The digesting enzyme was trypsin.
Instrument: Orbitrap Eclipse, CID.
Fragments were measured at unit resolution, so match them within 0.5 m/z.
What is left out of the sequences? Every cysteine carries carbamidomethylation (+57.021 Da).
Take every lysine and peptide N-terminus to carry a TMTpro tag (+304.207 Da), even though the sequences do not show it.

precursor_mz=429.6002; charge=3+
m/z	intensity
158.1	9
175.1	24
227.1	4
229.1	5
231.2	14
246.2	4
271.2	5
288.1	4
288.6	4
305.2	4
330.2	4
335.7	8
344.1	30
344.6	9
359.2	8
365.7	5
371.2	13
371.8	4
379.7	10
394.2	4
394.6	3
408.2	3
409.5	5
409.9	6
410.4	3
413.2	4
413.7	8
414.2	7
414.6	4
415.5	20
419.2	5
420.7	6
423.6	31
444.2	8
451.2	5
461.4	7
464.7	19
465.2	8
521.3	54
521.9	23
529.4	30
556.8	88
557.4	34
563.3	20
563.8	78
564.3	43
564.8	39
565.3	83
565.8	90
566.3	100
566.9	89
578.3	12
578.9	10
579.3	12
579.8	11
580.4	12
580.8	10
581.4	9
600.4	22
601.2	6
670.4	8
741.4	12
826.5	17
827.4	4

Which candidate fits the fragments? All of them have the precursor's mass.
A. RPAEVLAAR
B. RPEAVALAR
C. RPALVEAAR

Chosen: B (RPEAVALAR). Matched b and y ion counts: 11 for A, 14 for B and 10 for C.

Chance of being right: 99%
Interpreted peaks: 158.1: y1-NH3 | 175.1: y1 | 229.1: y2-NH3 | 231.2: b1 2+ | 246.2: y2 | 344.1: b3 2+ | 359.2: y3 | 379.7: b4 2+ | 413.7: y8 2+ | 423.6: precursor-H2O 3+ | 461.4: b1 | 464.7: b6 2+ | 521.3: b7 2+ | 529.4: y5 | 556.8: b8 2+ | 600.4: y6 | 601.2: y6 iso1 | 670.4: b3-NH3 | 826.5: y8 | 827.4: y8 iso1